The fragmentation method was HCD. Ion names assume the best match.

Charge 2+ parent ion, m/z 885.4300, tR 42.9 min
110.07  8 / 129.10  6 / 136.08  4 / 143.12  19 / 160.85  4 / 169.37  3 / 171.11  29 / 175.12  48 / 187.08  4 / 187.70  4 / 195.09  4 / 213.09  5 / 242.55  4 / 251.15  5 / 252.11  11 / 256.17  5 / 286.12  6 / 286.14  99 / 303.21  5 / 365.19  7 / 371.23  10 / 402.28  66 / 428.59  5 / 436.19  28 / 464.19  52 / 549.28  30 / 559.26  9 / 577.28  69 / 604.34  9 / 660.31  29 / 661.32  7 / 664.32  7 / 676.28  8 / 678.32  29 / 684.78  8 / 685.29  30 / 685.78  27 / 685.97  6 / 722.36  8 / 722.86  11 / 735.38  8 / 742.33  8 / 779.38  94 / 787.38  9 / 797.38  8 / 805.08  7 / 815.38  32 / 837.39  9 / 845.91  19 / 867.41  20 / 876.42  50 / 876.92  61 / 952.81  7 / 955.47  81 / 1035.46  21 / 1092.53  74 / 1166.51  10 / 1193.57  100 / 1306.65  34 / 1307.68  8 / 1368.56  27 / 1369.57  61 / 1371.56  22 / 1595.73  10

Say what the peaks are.
y10+ at 1193.57; y14++ at 779.38; y8+ at 955.47; y9+ at 1092.53; b6+ at 577.28; y3+ at 402.28; parent-NH3++ at 876.92; b5+ at 464.19; parent-H2O++ at 876.42; y1+ at 175.12; y11+ at 1306.65; b8+ at 815.38; a6+ at 549.28; b7+ at 678.32; b7-H2O+ at 660.31; a5+ at 436.19; b13+ at 1368.56; b10+ at 1035.46; internal GGH at 252.11; y12++ iso1 at 722.86; b15+ at 1595.73; b11+ at 1166.51; y5+ at 604.34; a8+ at 787.38; b6-H2O+ at 559.26; Imm-H at 110.07; b13++ at 684.78; y6+ at 735.38; y12++ at 722.36; b8-H2O+ at 797.38; internal GGHL at 365.19; y2+ at 303.21; internal HL at 251.15; b2+ at 213.09; Imm-Y at 136.08

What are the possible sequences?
{"PDGGHLTHGYMSDVKR": 0.90}

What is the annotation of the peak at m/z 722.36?
The peak at m/z 722.36 is y12++: the last 12 residues (HLTHGYMSDVKR), charge 2+.